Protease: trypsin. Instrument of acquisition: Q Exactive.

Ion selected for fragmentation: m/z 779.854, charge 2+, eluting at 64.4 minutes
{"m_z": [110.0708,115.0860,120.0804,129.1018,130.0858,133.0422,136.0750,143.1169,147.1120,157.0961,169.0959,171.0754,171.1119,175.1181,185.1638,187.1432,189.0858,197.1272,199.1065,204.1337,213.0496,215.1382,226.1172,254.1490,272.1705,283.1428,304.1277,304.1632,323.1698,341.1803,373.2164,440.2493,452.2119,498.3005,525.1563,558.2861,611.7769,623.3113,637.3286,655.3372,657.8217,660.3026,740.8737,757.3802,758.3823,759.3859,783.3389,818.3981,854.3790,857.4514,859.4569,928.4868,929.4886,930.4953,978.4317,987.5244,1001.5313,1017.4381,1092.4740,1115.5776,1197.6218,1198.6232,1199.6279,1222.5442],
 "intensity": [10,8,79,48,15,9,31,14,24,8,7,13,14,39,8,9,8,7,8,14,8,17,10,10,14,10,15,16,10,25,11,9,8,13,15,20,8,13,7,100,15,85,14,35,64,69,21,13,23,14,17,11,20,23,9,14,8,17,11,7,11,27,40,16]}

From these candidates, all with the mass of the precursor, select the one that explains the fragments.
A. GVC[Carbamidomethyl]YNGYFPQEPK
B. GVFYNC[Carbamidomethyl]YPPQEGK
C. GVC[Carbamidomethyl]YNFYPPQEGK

B

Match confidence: near certain
Explained peaks: 147.1120 = y1; 204.1337 = y2; 558.2861 = y5; 655.3372 = y6; 818.3981 = y7; 978.4317 = y8; 1092.4740 = y9; 157.0961 = b2; 304.1632 = b3; 130.0858 = y1-NH3; 637.3286 = y6-H2O; 129.1018 = a2; 323.1698 = PPQ internal; 452.2119 = PPQE internal; 120.0804 = Imm-F; 133.0422 = Imm-C(cam); 136.0750 = Imm-Y